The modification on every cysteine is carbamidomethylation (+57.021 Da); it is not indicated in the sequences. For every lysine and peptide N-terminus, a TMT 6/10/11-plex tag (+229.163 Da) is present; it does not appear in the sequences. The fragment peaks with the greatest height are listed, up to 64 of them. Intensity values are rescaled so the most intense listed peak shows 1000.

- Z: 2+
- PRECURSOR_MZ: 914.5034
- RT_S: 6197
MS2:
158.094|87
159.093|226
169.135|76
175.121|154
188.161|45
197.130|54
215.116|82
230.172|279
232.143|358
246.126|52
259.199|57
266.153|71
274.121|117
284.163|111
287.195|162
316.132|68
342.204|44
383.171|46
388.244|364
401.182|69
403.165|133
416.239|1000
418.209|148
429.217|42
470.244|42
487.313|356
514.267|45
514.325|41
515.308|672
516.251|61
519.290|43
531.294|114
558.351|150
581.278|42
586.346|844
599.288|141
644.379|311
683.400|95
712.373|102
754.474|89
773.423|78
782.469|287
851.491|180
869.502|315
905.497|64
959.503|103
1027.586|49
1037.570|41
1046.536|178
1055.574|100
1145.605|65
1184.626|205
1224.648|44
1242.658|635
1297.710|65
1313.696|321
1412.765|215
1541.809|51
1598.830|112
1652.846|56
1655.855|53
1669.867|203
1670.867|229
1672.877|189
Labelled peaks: 158.094 is y1-NH3 | 159.093 is imm. W | 169.135 is internal PV-CO | 175.121 is y1 | 197.130 is internal PV | 215.116 is y2-NH3 | 230.172 is cleaved tag | 232.143 is y2 | 246.126 is internal SW-CO | 259.199 is a1 | 266.153 is internal PVS-H2O | 274.121 is internal SW | 284.163 is internal PVS | 287.195 is b1 | 316.132 is internal WE | 388.244 is a2 | 401.182 is y4-NH3 | 403.165 is internal SWE | 416.239 is b2 | 418.209 is y4 | 429.217 is internal WEL | 470.244 is internal PVSW | 487.313 is a3 | 514.267 is y5-NH3 | 515.308 is b3 | 516.251 is internal SWEL | 531.294 is y5 | 558.351 is a4 | 586.346 is b4 | 599.288 is internal PVSWE | 644.379 is y6 | 683.400 is b5 | 712.373 is internal PVSWEL | 754.474 is a6 | 773.423 is y7 | 782.469 is b6 | 851.491 is b7-H2O | 869.502 is b7 | 905.497 is prec-H2O++ | 959.503 is y8 | 1027.586 is a8 | 1037.570 is b8-H2O | 1046.536 is y9 | 1055.574 is b8 | 1145.605 is y10 | 1184.626 is b9 | 1224.648 is y11-H2O | 1242.658 is y11 | 1297.710 is b10 | 1313.696 is y12 | 1412.765 is y13 | 1541.809 is y14
Proposed peptides:
#1 GEVAPVSWELLGEGR [high]
Modifications: only the fixed ones
Chemical formula: C79[13C]4H131N20[15N]O25
Monoisotopic mass: 1826.9730 Da
Error: +10.5 ppm
Intensity explained: 90%
Cleavages seen: 13 of 14
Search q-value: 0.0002
Organism: Desulfitobacterium hafniense
Residues the ladder does not order: G12-E13

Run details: Biological source: Desulfitobacterium hafniense DCB-2. Experimental condition: strain: DCB-2; material: cells; extract: OFF-Gel peptide fraction; fraction: 01. For digestion, trypsin was used. Acquisition details: instrument Orbitrap Fusion Lumos, fragmentation HCD.